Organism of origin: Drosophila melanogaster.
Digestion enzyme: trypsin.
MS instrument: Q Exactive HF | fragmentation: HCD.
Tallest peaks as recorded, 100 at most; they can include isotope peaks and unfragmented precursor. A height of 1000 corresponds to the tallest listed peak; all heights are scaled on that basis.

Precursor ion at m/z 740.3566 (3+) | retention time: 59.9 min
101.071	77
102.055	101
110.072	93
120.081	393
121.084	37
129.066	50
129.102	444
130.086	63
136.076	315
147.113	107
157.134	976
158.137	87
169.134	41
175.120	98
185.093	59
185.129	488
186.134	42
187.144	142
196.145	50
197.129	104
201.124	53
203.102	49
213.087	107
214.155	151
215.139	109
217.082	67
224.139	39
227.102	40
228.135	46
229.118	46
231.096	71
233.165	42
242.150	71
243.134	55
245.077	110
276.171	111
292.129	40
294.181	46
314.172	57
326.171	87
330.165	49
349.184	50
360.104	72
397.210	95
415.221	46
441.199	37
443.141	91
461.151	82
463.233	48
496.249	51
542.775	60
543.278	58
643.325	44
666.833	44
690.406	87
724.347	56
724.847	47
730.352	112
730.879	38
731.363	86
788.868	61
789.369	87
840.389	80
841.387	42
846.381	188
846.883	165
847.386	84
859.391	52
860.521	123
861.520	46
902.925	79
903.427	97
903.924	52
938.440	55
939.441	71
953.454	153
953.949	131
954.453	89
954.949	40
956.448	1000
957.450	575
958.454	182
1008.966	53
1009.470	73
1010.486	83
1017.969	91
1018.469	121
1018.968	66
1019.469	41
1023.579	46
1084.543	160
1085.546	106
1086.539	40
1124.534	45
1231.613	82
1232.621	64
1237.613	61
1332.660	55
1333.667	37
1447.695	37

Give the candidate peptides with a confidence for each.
{"ALETIDEDTFKPESFFSSR": 0.99}

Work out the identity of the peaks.
- imm E, 102.055
- imm F, 120.081
- imm F iso1, 121.084
- a2, 157.134
- a2 iso1, 158.137
- y1, 175.120
- b2, 185.129
- b2 iso1, 186.134
- internal TI-CO, 187.144
- internal TI-H2O, 197.129
- internal ID-CO, 201.124
- internal ET-CO, 203.102
- internal ET-H2O, 213.087
- internal TI, 215.139
- internal DT, 217.082
- internal PE, 227.102
- internal ID, 229.118
- internal ET, 231.096
- internal LE, 243.134
- internal DE, 245.077
- internal FK, 276.171
- b3, 314.172
- internal TID, 330.165
- y3, 349.184
- internal DED, 360.104
- b4-H2O, 397.210
- b4, 415.221
- internal DEDT, 461.151
- y4, 496.249
- y9^2, 542.775
- y9^2 iso1, 543.278
- b6, 643.325
- y11^2, 666.833
- y12^2, 724.347
- y12^2 iso1, 724.847
- y6, 730.352
- b14^2, 788.868
- b14^2 iso1, 789.369
- y14^2, 846.381
- y14^2 iso1, 846.883
- y14^2 iso2, 847.386
- y7, 859.391
- y15^2, 902.925
- y15^2 iso1, 903.427
- y15^2 iso2, 903.924
- y8-H2O, 938.440
- y16^2, 953.454
- y16^2 iso1, 953.949
- y16^2 iso2, 954.453
- y16^2 iso3, 954.949
- y8, 956.448
- y8 iso1, 957.450
- y8 iso2, 958.454
- y17-H2O^2, 1008.966
- y17-H2O^2 iso1, 1009.470
- y17^2, 1017.969
- y17^2 iso1, 1018.469
- y17^2 iso2, 1018.968
- y17^2 iso3, 1019.469
- y9, 1084.543
- y9 iso1, 1085.546
- y10, 1231.613
- y10 iso1, 1232.621
- y11, 1332.660
- y11 iso1, 1333.667
- y12, 1447.695

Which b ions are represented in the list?
b2, b3, b4, b6 and b14.